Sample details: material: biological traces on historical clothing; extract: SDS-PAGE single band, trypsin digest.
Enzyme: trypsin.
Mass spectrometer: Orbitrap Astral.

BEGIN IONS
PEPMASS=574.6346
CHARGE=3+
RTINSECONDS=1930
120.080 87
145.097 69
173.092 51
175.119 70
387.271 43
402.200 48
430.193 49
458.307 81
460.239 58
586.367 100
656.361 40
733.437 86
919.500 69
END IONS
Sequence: TAQEILM(+15.99)ADFQALVR (75%); or TAQELLM(+15.99)ADFQALVR (25%)
Leucine and isoleucine cannot be told apart here.
Observed mass: 1720.882 Da
Identified fragments, taking the likeliest candidate: imm. F (120.080), a2 (145.097), b2 (173.092), y1 (175.119), y3 (387.271), a4 (402.200), b4 (430.193), y4 (458.307), y5 (586.367), b6 (656.361), y6 (733.437), y8 (919.500)